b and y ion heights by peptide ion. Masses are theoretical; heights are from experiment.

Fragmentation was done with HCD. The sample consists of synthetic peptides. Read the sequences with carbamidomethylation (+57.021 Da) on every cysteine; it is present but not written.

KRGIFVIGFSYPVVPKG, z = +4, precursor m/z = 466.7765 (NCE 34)
[143.105, 1] [b2(2+)], [200.631, 1] [y4(2+)], [204.134, 14] [y2], [250.166, 1] [y5(2+)], [285.203, 1] [b2],
[298.692, 71] [y6(2+)], [301.187, 100] [y3], [301.692, 1] [b5(2+)], [351.227, 4] [b6(2+)], [369.222, 2] [b10(3+)],
[400.255, 28] [y4], [407.769, 6] [b7(2+)], [436.279, 7] [b8(2+)], [455.309, 1] [b4], [499.324, 11] [y5],
[509.813, 9] [b9(2+)], [553.329, 15] [b10(2+)], [554.324, 2] [b15(3+)], [596.377, 31] [y6], [602.377, 3] [b5],
[634.861, 4] [b11(2+)], [701.446, 8] [b6], [814.530, 5] [b7], [846.472, 1] [y8], [871.551, 7] [b8],
[1018.620, 1] [b9], [1105.652, 2] [b10]

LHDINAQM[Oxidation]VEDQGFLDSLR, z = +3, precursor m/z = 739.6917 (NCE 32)
[175.119, 20] [y1], [251.150, 29] [b2], [288.203, 6] [y2], [332.674, 15] [b6(2+)], [366.177, 27] [b3],
[375.235, 53] [y3], [396.704, 20] [b7(2+)], [470.221, 57] [b8(2+)], [479.261, 14] [b4], [490.262, 38] [y4],
[593.304, 20] [b5], [603.346, 49] [y5], [664.341, 31] [b6], [750.414, 31] [y6], [792.400, 46] [b7],
[807.436, 100] [y7], [935.495, 39] [y8], [939.435, 40] [b8], [1050.521, 67] [y9], [1167.546, 6] [b10],
[1179.564, 50] [y10], [1278.632, 21] [y11], [1282.573, 3] [b11]

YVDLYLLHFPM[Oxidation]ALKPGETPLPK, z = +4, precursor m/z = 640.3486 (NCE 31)
[147.113, 6] [y1], [244.166, 87] [y2], [263.139, 65] [b2], [357.250, 1] [y3], [378.166, 47] [b3],
[419.737, 27] [y8(2+)], [454.302, 8] [y4], [465.595, 4] [y13(3+)], [483.785, 8] [y9(2+)], [491.250, 7] [b4],
[509.274, 2] [b8(2+)], [514.618, 2] [y14(3+)], [540.327, 1] [y10(2+)], [555.350, 7] [y5], [560.304, 12] [y15(3+)],
[575.845, 1] [y11(2+)], [582.808, 1] [b9(2+)], [597.999, 9] [y16(3+)], [631.334, 1] [b10(2+)], [635.694, 13] [y17(3+)],
[649.363, 2] [y12(2+)], [654.313, 2] [b5], [684.393, 2] [y6], [690.048, 34] [y18(3+)], [697.889, 26] [y13(2+)],
[704.852, 1] [b11(2+)], [727.743, 17] [y19(3+)], [741.414, 4] [y7], [766.085, 100] [y20(3+)], [771.423, 19] [y14(2+)],
[799.108, 18] [y21(3+)], [838.467, 69] [y8], [839.953, 30] [y15(2+)], [896.495, 12] [y16(2+)], [953.037, 7] [y17(2+)],
[966.562, 6] [y9], [1034.569, 5] [y18(2+)], [1079.646, 1] [y10], [1150.683, 1] [y11], [1164.609, 1] [b9],
[1394.771, 4] [y13]